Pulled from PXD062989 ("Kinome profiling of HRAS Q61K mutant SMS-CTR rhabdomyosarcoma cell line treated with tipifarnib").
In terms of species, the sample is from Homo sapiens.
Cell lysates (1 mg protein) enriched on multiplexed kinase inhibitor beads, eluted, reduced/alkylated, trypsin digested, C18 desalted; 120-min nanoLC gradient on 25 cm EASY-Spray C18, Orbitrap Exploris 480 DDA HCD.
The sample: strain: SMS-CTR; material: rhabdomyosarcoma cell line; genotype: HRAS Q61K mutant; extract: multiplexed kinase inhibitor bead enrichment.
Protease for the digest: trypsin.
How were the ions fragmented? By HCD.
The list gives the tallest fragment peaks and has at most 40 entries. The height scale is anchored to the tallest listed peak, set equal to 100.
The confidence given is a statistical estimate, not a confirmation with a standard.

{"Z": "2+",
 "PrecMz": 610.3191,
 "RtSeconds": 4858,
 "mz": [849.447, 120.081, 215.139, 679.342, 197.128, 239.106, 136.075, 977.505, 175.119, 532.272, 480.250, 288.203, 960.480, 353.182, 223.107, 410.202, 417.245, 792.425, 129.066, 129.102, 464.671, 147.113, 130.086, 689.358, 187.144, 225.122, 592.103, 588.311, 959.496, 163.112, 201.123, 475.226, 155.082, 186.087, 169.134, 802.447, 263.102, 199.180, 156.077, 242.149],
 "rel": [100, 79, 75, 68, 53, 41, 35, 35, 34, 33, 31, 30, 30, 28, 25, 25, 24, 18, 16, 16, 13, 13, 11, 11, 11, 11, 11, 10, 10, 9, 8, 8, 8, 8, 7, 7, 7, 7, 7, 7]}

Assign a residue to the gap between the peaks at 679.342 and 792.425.
The gap amounts to 113.083; the matching residue is leucine or isoleucine (L/I) at residue mass 113.084.

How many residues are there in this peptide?
Residue count: 10.

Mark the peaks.
y1 +R: 175.119
y2 +L: 288.203
y3 +E: 417.245
y4 +D: 532.272
y5 +F: 679.342
y6 +L: 792.425
y7 +G: 849.447
y8 +Q: 977.505
y8-H2O: 959.496
y8-NH3: 960.480
y8-H2O(2+): 480.250
b2-H2O: 225.122
b3-H2O: 353.182
b4-H2O: 410.202
a2: 215.139
internal-QG: 186.087
internal-IQ: 242.149
internal-FD: 263.102
F immonium: 120.081

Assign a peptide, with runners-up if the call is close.
EIQGLFDELR
Estimated probability: 0.99
Next best: none close

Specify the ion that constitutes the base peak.
It is y7 at m/z 849.447: the last 7 residues (GLFDELR), charge 1+.

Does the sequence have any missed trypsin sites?
Missed cleavages: none.

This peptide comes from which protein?
Mitogen-activated protein kinase kinase kinase 11 (MAP3K11, Q16584), residues 402 to 411.

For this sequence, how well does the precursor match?
A theoretical m/z of 610.3195 puts the error at -0.7 ppm.